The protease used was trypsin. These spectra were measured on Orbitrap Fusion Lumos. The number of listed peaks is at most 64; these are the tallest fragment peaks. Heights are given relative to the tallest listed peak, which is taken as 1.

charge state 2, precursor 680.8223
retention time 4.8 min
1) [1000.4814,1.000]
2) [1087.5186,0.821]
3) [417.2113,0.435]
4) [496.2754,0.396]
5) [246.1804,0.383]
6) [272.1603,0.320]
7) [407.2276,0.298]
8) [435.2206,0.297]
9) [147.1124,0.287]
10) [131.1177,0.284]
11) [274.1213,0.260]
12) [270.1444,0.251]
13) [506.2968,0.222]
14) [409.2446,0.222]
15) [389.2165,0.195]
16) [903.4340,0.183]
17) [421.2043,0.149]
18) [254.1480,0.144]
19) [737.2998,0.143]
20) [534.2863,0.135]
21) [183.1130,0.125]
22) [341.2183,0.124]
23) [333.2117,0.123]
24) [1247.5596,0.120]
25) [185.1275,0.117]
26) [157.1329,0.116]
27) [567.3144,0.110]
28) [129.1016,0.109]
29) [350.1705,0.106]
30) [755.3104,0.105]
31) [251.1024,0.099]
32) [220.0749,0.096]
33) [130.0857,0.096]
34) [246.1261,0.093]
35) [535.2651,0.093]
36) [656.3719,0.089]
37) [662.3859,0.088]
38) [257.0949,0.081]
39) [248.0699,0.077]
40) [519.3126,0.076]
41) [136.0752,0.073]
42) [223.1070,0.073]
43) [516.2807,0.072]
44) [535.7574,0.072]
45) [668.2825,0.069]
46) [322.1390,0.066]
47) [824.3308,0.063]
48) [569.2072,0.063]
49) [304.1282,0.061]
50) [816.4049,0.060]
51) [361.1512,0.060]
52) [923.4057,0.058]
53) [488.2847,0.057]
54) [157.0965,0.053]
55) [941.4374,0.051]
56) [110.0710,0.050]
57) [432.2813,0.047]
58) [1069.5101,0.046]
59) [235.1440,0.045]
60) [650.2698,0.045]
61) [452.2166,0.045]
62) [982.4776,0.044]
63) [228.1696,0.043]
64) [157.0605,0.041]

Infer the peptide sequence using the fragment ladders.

Neutral mass 1359.630 Da (precursor m/z 680.8223, 2+).

Start at 19.018 (water plus a proton) and follow the y series from the C-terminus:
y1 147.1124: +128.0946 = K
y2 246.1804: +99.0680 = V
y3 333.2117: +87.0313 = S
y4 432.2813: +99.0696 = V
y5 519.3126: +87.0313 = S
y6 656.3719: +137.0593 = H
y7 816.4049: +160.0330 = C(+57.02)
y8 903.4340: +87.0291 = S
y9 1000.4814: +97.0474 = P
y10 1087.5186: +87.0372 = S
y11 1247.5596: +160.0410 = C(+57.02)
Remainder from the last y ion to MH+: 113.08 = L/I

b series from the N-terminal end, starting value H+ (1.007):
b2 274.1213: +273.1140 = possibly C(+57.02) + L/I, or S + W
b3 361.1512: +87.0299 = S

matched_peptide = LC(cam)SPSC(cam)HSVSVK; calculated_mass = 1359.628 Da. The mass differences alone cannot distinguish L from I.

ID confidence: 0.99
Peak assignments:
y1	147.1124
y2	246.1804
y3	333.2117
y4	432.2813
y5	519.3126
y6	656.3719
y7	816.4049
y8	903.4340
y8²⁺	452.2166
y9	1000.4814
y10	1087.5186
y11	1247.5596
b2	274.1213
b3	361.1512
y1-H2O	129.1016
y1-NH3	130.0857
y2-H2O	228.1696
y9-H2O	982.4776
y10-H2O	1069.5101
a2	246.1261
int. C(cam)S-CO	220.0749
int. C(cam)S	248.0699
int. PSC(cam)HSV	668.2825
immonium H	110.0710